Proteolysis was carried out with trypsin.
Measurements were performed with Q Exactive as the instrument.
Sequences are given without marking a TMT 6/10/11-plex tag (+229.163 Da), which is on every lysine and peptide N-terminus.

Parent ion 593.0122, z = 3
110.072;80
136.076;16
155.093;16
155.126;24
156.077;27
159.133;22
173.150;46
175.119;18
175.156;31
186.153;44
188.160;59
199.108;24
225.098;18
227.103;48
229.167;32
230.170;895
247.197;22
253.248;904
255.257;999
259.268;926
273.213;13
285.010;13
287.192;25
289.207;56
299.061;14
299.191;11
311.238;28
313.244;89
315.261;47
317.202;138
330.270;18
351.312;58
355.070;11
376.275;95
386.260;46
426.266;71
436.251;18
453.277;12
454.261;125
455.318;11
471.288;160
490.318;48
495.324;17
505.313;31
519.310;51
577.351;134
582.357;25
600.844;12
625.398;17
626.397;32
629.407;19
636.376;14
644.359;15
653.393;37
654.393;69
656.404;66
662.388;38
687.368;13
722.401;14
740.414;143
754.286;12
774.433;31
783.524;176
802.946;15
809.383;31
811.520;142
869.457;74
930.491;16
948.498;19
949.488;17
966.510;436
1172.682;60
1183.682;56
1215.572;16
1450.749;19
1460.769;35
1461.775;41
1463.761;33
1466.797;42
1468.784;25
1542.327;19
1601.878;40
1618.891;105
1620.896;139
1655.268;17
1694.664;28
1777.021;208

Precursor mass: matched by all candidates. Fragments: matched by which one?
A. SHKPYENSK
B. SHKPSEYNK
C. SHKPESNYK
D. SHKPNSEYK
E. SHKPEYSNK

Answer: E, SHKPEYSNK.

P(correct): 0.99
Peak identities:
ion	m/z
y1	376.28
y2	490.32
y3	577.35
y4	740.41
y5	869.46
y6	966.51
y7^2	662.39
b1	317.20
b2	454.26
b3	811.52
b5^2	519.31
b6^2	600.84
b7^2	644.36
y4-H2O	722.40
y6-H2O	948.50
y6-NH3	949.49
b2-H2O	436.25
a1	289.21
a2	426.27
a3	783.52
parent	1777.02
immonium H	110.07
immonium Y	136.08
whole tag	230.17